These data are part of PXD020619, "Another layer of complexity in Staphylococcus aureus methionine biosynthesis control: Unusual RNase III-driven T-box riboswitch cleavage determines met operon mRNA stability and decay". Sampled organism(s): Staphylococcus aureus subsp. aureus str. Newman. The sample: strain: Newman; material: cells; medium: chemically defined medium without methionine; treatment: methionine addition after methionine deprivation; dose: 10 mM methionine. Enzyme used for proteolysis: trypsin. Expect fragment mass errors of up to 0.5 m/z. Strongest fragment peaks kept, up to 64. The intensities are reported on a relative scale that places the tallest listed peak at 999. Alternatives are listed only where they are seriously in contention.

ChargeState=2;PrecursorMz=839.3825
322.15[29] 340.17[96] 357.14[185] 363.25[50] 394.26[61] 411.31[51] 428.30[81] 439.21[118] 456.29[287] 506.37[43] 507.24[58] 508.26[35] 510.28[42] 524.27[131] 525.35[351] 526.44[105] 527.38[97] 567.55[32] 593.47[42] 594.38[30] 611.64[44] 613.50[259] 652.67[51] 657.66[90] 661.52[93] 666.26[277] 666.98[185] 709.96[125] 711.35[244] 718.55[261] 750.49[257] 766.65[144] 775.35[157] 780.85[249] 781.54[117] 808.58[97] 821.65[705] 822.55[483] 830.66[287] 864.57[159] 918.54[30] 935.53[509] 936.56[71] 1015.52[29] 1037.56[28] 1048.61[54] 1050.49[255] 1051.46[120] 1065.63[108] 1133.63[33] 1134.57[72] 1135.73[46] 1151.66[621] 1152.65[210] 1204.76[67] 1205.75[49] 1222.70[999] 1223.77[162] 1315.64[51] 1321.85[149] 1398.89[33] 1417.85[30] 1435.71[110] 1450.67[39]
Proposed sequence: (+57.02)-ANNVATDANHSYTSR [favoured]
Observed mass: 1676.750 Da
Peak assignments:
| m/z | ion |
|---|---|
| 1222.70 | y11+ |
| 1151.66 | y10+ |
| 935.53 | y8+ |
| 456.29 | b4+ |
| 830.66 | precursor-H2O++ |
| 718.55 | y13++ |
| 613.50 | y5+ |
| 750.49 | y6+ |
| 1050.49 | y9+ |
| 1152.65 | b11+ |
| 357.14 | b3+ |
| 1223.77 | y11+ isotope |
| 864.57 | y7+ |
| 1321.85 | y12+ |
| 766.65 | y14-H2O++ |
| 1051.46 | y9+ isotope |
| 439.21 | b4-NH3+ |
| 1435.71 | y13+ |
| 1065.63 | b10+ |
| 526.44 | y4+ |
| 527.38 | b5+ |
| 340.17 | b3-NH3+ |
| 661.52 | y12++ |
| 428.30 | a4+ |
| 936.56 | y8+ isotope |
| 1204.76 | y11-H2O+ |
| 1048.61 | b10-NH3+ |
| 1315.64 | b12+ |
| 363.25 | y3+ |
| 1205.75 | y11-H2O+ isotope |
| 510.28 | b5-NH3+ |
| 1133.63 | y10-H2O+ |
| 918.54 | y8-NH3+ |
| 1417.85 | y13-H2O+ |
| 1037.56 | a10+ |